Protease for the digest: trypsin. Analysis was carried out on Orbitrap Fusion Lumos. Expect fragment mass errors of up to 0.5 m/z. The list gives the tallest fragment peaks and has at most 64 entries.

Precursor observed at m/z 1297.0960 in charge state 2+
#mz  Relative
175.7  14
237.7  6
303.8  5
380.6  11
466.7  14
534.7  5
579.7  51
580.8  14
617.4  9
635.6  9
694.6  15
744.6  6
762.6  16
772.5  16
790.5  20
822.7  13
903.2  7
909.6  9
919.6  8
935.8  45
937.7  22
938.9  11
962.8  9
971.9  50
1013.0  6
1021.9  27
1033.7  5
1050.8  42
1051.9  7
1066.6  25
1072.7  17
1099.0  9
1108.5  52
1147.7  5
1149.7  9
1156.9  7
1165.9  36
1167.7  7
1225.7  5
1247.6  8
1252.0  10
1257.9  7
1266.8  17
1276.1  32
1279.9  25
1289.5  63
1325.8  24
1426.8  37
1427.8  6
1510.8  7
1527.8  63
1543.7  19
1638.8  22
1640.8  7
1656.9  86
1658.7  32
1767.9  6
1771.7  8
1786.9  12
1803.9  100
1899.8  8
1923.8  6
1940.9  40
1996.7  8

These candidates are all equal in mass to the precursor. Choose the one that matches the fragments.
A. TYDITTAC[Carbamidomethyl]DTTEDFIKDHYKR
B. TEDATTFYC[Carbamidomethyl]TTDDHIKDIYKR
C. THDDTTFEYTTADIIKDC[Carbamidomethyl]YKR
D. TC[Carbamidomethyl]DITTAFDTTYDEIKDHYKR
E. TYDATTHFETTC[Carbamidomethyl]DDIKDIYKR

E fits best. Matched ions (b and y): 3 for A, 9 for B, 2 for C, 1 for D and 24 for E.

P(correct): 99%
Peak annotations: 1803.9 y14, 1656.9 y13, 1527.8 y12, 579.7 y4, 935.8 y7, 1050.8 y8, 1940.9 y15, 1426.8 y11, 1165.9 y9, 1658.7 b14, 1021.9 y16++, 1066.6 b9, 1325.8 y10, 937.7 b8, 1638.8 y13-H2O, 790.5 b7, 1543.7 b13, 772.5 b7-H2O or b13++, 762.6 a7, 694.6 y5, 580.8 y4 13C, 466.7 y3, 822.7 y6, 1786.9 y14-NH3, 909.6 a8, 1149.7 b10-H2O, 1899.8 b16, 1771.7 b15, 919.6 b8-H2O, 1996.7 b17-H2O, 1510.8 y12-NH3, 1167.7 b10, 1051.9 y8 13C, 1640.8 b14-H2O, 1427.8 y11 13C, 1923.8 y15-NH3, 1147.7 y9-H2O, 1033.7 y8-NH3